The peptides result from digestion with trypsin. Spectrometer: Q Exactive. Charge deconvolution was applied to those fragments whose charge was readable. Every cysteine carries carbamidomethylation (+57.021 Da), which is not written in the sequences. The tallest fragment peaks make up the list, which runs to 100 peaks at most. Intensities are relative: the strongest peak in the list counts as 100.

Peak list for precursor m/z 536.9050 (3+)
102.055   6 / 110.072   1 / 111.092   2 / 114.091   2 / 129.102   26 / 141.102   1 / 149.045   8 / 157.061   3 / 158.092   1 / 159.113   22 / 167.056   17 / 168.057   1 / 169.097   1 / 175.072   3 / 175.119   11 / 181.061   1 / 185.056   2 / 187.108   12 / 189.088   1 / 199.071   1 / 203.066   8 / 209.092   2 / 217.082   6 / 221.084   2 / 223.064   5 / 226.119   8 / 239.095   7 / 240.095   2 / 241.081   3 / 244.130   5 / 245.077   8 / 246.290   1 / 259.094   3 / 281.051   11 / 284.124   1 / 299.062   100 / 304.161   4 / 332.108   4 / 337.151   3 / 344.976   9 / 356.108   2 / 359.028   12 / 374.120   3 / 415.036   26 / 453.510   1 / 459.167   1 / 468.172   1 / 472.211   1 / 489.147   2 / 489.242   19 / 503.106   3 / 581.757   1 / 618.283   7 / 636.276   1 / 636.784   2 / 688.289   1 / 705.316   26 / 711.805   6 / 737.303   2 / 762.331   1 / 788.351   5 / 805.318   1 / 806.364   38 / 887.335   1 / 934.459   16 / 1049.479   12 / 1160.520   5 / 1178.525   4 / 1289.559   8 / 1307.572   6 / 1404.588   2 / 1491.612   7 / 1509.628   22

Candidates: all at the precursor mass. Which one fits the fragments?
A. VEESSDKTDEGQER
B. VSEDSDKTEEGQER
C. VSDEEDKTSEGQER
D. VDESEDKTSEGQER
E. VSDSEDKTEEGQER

The answer is C. Count of matched b and y ions: 5 for A, 8 for B, 13 for C, 10 for D and 8 for E.

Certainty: near certain
What each peak is: y7 (806.364), y6 (705.316), a2 (159.113), y13 (1509.628), y4 (489.242), y8 (934.459), b2 (187.108), y9 (1049.479), y1 (175.119), internal DE (245.077), internal SD (203.066), y11-H2O (1289.559), y5 (618.283), y13-H2O (1491.612), internal SE (217.082), y11 (1307.572), y12++ (711.805), imm E (102.055), y10-H2O (1160.520), y7-H2O (788.351), internal DK (244.130), y10 (1178.525), internal SDE (332.108), y2 (304.161), internal EE-H2O (241.081), internal EE (259.094), internal SD-CO (175.072), internal DEE (374.120), internal DEE-H2O (356.108), internal DEED (489.147), y12-H2O (1404.588), internal SD-H2O (185.056), b3-H2O (284.124), y1-NH3 (158.092), internal TS (189.088), y4-NH3 (472.211), internal SE-H2O (199.071), b2-H2O (169.097), y6-NH3 (688.289)